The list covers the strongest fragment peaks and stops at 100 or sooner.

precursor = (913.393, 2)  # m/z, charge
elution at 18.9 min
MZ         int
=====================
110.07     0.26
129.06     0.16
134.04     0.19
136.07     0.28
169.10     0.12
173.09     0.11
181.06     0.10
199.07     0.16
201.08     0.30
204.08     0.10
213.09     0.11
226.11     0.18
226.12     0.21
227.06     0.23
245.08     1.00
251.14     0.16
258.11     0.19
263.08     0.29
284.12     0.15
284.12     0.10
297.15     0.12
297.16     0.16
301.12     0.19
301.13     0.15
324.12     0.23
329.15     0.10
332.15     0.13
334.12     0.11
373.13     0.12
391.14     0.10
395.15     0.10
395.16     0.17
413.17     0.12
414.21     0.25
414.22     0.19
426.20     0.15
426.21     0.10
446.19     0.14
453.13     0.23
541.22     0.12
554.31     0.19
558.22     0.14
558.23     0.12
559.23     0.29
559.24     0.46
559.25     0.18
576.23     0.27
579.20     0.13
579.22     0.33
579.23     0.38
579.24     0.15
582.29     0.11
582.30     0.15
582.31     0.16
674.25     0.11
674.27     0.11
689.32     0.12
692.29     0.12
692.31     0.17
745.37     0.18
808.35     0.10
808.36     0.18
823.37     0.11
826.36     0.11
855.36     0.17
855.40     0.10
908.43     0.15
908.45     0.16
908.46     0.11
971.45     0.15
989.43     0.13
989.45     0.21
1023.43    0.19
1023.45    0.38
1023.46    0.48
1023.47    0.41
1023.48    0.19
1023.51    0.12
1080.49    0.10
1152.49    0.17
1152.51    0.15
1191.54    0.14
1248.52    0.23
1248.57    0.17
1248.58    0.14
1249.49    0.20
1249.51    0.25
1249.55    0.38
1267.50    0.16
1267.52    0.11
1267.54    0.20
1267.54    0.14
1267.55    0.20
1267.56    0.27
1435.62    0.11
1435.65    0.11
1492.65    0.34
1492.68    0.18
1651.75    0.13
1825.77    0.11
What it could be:
1. EDPAYLHYYDPAGAED (prob. 99%)
Calculated mass: 1824.7479 Da
Intensity explained: 42%
Backbone bonds with an ion: 12 of 15
From protein: Pleckstrin (PLEK, P08567)
Protein positions: 270-285
Taxon: Homo sapiens
Order taken from the database: E1-D2, P3-A4, P11-A12
Fragment assignments:
134.04,y1
263.08,y2
334.12,y3
391.14,y4
559.24,y6
674.27,y7
245.08,b2
413.17,b4
576.23,b5
689.32,b6
826.36,b7
989.43,b8
1152.51,b9
1267.54,b10
1435.62,b12
1492.65,b13
373.13,y4-H2O
541.22,y6-H2O
227.06,b2-H2O
324.12,b3-H2O
395.16,b4-H2O
558.22,b5-H2O
808.36,b7-H2O
971.45,b8-H2O
1249.51,b10-H2O
1825.77,p
226.12,int PAG
258.11,int GAE
284.12,int DPA
297.16,int PAGA
329.15,int AGAE
414.21,int YLH
426.20,int PAGAE
579.22,int HYYD
582.30,int PAYLH
745.37,int PAYLHY
110.07,imm H
136.07,imm Y

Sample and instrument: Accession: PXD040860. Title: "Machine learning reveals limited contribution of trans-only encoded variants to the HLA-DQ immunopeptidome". The biological material was derived from Homo sapiens. Sample conditions: run type: fraction series; strain: IHW09061; material: HLA-homozygous B lymphoblastoid cells; medium: RPMI with 15% fetal bovine serum and sodium pyruvate; extract: HLA-DQ-bound peptides (SPVL3 antibody affinity eluate); fraction: RP-HPLC fraction 21. These are peptides measured without any protease digest. Spectra from TripleTOF 5600.